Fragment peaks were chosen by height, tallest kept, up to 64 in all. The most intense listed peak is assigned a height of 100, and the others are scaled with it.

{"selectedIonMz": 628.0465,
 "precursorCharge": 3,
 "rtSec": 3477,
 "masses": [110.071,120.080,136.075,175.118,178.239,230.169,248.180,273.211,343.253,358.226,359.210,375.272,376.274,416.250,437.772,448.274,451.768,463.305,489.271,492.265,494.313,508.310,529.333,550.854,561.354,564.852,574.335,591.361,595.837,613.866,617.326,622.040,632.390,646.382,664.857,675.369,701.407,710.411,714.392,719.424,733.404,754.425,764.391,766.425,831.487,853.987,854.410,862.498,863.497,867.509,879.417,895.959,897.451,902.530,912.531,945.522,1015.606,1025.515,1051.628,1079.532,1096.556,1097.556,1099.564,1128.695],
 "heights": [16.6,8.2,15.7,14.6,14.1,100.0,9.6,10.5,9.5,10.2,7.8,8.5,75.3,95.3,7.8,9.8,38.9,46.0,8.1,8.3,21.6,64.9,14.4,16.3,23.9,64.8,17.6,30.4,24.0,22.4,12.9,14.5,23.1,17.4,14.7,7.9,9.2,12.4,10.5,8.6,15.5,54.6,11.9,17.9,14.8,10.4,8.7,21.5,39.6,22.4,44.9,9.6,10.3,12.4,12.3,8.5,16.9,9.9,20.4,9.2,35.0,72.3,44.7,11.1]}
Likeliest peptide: (+229.16)-K(+229.16)EDALLYQSK(+229.16)
Confidence in the match: 99%
Next best: none close
PTMs: a TMT 6/10/11-plex tag on the N-terminus, a TMT 6/10/11-plex tag on K1 and a TMT 6/10/11-plex tag on K10
Precursor error: -0.2 ppm
Intensity explained: 51%
Cleavages seen: 7 of 9
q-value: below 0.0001
Protein: LEM domain-containing protein (EMD, A0ABI7VTM4)
Protein's organism: Felis catus
Neutral mass: 1881.118 Da
Interpreted peaks: imm Y = 136.075 | tag ion = 230.169 | y1+ = 376.274 | b3++ = 416.250 | b4++ = 451.768 | y2+ = 463.305 | b5++ = 508.310 | b6++ = 564.852 | y3-NH3+ = 574.335 | y3+ = 591.361 | parent-H2O+++ = 622.040 | b7++ = 646.382 | b8-H2O++ = 701.407 | b8++ = 710.411 | y4+ = 754.425 | b3+ = 831.487 | y5+ = 867.509 | b4+ = 902.530 | b5+ = 1015.606 | y7+ = 1051.628 | b6+ = 1128.695

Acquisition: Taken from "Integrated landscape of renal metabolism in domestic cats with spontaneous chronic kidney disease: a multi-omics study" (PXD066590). Taxonomy: Felis catus. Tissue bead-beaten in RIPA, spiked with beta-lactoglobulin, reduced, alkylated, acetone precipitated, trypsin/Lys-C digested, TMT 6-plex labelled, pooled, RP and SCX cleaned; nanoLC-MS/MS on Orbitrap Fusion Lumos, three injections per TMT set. Proteolytic enzyme: trypsin. Note that the instrument was Orbitrap Fusion Lumos.